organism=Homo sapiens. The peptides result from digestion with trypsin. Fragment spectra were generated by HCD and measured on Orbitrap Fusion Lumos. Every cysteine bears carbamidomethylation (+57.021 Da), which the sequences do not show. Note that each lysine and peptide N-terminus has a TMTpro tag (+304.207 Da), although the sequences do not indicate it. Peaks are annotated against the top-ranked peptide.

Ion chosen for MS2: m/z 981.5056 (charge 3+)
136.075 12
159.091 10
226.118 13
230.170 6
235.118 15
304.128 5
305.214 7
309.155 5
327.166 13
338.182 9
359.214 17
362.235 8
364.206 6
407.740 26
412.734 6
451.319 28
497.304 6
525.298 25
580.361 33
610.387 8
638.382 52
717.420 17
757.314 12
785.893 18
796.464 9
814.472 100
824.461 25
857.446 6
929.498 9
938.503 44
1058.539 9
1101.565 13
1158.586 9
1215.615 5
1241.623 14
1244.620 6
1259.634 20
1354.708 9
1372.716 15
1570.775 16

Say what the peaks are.
451.319  y1 +K
580.361  y2 +E
717.420  y3 +H
359.214  y3^2
814.472  y4 +P
407.740  y4^2
929.498  y5 +D
1058.539  y6 +E
1244.620  y7 +W
1570.775  y10 +PQT
785.893  y10^2
362.235  b1 +G
525.298  b2 +Y
638.382  b3 +I
824.461  b4 +W
938.503  b5 +N
1101.565  b6 +Y
1158.586  b7 +G
1259.634  b8 +T
1372.716  b9 +L
796.464  y4-18
1241.623  b8-18
1354.708  b9-18
497.304  a2
610.387  a3
226.118  int(PQ)
235.118  int(PH)
309.155  int(PQT-18)
327.166  int(PQT)
757.314  int(PQTWED)
136.075  Y immonium
159.091  W immonium
305.214  tag ion

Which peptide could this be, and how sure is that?
GYIWNYGTLPQTWEDPHEK 99%